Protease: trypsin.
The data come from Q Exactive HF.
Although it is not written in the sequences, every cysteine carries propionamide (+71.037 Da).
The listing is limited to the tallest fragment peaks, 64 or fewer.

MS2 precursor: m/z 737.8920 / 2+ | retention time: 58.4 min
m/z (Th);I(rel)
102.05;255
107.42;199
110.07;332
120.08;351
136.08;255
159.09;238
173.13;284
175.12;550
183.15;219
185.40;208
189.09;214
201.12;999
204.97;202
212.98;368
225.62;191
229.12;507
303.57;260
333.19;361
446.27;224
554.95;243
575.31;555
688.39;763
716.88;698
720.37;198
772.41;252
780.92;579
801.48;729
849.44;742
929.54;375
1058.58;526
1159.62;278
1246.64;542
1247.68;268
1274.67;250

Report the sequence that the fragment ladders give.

Precursor m/z 737.8920 at 2+ works out to 1473.769 Da neutral mass.

For the y series, read from the C-terminus and start from water plus a proton (19.018):
y1 175.12: +156.10 = R
y3 333.19: +158.07 = a gap consistent with A + S, or G + T
y4 446.27: +113.08 = L/I
y5 575.31: +129.04 = E
y6 688.39: +113.08 = L/I
y7 801.48: +113.09 = L/I
y8 929.54: +128.06 = Q
y9 1058.58: +129.04 = E
y10 1159.62: +101.04 = T
y11 1246.64: +87.02 = S
Final y -> MH+: 228.14 = a gap that this step does not resolve

From these steps alone: <228.14>STEQLLEL<158.07>R. Mass does not tell L from I, so L stands for either.

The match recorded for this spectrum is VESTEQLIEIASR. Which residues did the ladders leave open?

Gap 228.14 -> VE (228.111)
Gap 158.07 -> AS (158.069)
Peptide mass: 1473.767 Da (calculated).

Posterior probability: 99%
Matched peaks: 102.05: imm. E | 175.12: y1 | 201.12: a2 | 229.12: b2 | 333.19: y3 | 446.27: y4 | 575.31: y5 | 688.39: y6 | 801.48: y7 | 929.54: y8 | 1058.58: y9 | 1159.62: y10 | 1246.64: y11